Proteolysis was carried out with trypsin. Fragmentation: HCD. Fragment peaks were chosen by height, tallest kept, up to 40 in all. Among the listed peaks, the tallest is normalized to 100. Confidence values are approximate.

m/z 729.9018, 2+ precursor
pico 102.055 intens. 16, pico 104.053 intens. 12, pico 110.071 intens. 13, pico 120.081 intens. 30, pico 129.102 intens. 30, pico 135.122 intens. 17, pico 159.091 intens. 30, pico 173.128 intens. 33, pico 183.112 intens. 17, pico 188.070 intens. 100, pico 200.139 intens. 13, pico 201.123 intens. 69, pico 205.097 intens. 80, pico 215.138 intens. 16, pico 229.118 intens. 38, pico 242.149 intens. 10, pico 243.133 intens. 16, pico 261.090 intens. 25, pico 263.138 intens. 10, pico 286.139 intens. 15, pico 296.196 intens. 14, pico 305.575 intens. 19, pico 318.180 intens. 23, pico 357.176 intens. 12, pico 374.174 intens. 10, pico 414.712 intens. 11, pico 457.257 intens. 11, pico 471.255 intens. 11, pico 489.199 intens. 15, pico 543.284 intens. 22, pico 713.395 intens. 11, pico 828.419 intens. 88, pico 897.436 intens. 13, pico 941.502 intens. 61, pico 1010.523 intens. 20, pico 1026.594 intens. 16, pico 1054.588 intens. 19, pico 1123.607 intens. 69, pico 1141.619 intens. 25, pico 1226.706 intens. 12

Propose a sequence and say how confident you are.
GTRLDGLDLISIW
Certainty: 99%
Competing matches: none close

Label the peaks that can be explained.
m/z 205.097: y1
m/z 318.180: y2
m/z 543.284: b5
m/z 713.395: b7
m/z 828.419: b8
m/z 414.712: b8^2
m/z 941.502: b9
m/z 471.255: b9^2
m/z 1054.588: b10
m/z 1141.619: b11
m/z 1123.607: b11-H2O
m/z 1026.594: a10
m/z 173.128: internal IS-CO
m/z 183.112: internal IS-H2O
m/z 201.123: internal IS
m/z 229.118: internal LD
m/z 286.139: internal LDG
m/z 159.091: immonium W

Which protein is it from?
Alkaline phosphatase, tissue-nonspecific isozyme (Alpl, P09242), residues 244 to 256; the same sequence is also encoded elsewhere (other genes: 1).

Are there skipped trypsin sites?
The enzyme failed to cut after R3, giving a count of 1.

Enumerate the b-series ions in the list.
b5, b7, b8, b9, b10 and b11.

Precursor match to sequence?
Since the calculated m/z is 729.9012, the error works out to +0.8 ppm.